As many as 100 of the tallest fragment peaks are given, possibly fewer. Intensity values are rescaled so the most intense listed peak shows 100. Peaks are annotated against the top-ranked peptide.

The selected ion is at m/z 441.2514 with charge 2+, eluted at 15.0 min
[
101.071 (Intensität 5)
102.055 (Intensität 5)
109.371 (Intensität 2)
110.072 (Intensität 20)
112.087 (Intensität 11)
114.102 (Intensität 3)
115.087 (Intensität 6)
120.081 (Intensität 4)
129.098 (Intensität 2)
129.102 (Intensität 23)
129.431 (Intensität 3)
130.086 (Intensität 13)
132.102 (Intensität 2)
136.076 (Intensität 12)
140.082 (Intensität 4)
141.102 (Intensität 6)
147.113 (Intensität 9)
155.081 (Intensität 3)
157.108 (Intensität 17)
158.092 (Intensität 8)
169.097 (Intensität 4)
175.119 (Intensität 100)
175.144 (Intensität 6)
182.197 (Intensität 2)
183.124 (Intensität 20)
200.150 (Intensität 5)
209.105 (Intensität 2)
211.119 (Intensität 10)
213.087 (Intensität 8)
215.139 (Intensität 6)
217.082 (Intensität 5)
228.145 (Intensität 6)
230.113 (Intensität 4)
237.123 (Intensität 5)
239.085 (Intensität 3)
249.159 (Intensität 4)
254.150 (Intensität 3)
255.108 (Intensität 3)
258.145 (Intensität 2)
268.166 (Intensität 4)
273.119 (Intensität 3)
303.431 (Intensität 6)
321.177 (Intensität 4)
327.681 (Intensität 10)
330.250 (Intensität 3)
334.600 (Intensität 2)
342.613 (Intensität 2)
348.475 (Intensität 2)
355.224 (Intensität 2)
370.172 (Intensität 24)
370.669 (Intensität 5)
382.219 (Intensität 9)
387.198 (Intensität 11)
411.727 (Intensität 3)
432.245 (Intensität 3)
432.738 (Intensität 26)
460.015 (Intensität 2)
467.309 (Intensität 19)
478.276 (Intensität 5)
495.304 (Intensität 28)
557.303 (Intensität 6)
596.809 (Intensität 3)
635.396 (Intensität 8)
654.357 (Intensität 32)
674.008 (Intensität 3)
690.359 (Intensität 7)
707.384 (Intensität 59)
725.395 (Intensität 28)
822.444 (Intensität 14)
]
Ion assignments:
175.12	y1 +R
387.20	y3 +PD
557.30	y5 +GI
654.36	y6 +P
327.68	y6(2+)
725.40	y7 +A
228.15	b2 +RA
382.22	b4 +PG
495.30	b5 +I
707.38	b7 +PD
157.11	y1-H2O
158.09	y1-NH3
273.12	y2-NH3
370.17	y3-NH3
211.12	b2-NH3
478.28	b5-NH3
690.36	b7-NH3
200.15	a2
467.31	a5
432.25	prec-H2O(2+)
432.74	prec-NH3(2+)
141.10	internal-AP-CO
155.08	internal-PG
169.10	internal-AP
213.09	internal-PD
268.17	internal-PGI
112.09	immonium R-NH3
Proposed peptide: RAPGIPDR
Match confidence: firm, 99%
Formula: C37H64N14O11 | Matched intensity: 66% | Cleavages seen: 6 of 7 | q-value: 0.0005 | Precursor neutral mass: 880.488 Da | Specificity: one end was not made by the enzyme

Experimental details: Enzymatic digestion was performed using trypsin. MS/MS acquired on Q Exactive HF-X.